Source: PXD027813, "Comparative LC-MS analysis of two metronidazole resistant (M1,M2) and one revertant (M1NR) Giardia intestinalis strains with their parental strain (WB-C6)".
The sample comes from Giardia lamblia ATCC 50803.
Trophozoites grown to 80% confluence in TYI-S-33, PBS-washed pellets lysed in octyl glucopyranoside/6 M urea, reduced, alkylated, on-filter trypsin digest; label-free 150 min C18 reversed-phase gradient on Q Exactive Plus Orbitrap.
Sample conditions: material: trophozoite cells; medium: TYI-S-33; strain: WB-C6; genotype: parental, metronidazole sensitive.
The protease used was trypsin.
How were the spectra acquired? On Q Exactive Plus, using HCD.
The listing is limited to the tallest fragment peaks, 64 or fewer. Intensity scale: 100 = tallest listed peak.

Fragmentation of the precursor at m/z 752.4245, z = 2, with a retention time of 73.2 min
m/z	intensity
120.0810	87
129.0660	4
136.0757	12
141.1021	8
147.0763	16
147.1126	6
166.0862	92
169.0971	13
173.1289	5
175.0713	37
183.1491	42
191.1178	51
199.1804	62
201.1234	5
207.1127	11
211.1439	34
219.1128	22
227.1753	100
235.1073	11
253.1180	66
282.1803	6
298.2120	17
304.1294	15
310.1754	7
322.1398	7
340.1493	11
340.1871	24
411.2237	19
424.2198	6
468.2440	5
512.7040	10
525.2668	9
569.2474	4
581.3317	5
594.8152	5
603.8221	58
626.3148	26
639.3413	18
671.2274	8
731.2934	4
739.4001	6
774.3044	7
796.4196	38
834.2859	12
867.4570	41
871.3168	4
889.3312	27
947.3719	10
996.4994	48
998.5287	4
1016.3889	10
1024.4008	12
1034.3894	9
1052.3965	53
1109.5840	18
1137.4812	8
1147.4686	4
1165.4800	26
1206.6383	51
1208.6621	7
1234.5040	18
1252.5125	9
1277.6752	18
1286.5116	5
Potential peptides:
1) ILAPLEAGITTNYK: 0.99
Error: +0.0 ppm
Bond coverage: 12 of 13
Residues the ladder does not order: none
Peak annotations: immonium Y = 136.08, y(1) = 147.11, a(2) = 199.18, b(2) = 227.18, LAP internal = 282.18, b(3) = 298.21, y(2) = 310.18, PLE internal = 340.19, APLE internal = 411.22, y(3) = 424.22, PLEAG internal = 468.24, y(4) = 525.27, PLEAGI internal = 581.33, y(11)-H2O²⁺ = 594.82, y(11)²⁺ = 603.82, y(5) = 626.31, y(12)²⁺ = 639.34, y(6) = 739.40, y(7) = 796.42, y(8) = 867.46, y(9) = 996.50, y(10) = 1109.58, y(11) = 1206.64, y(12) = 1277.68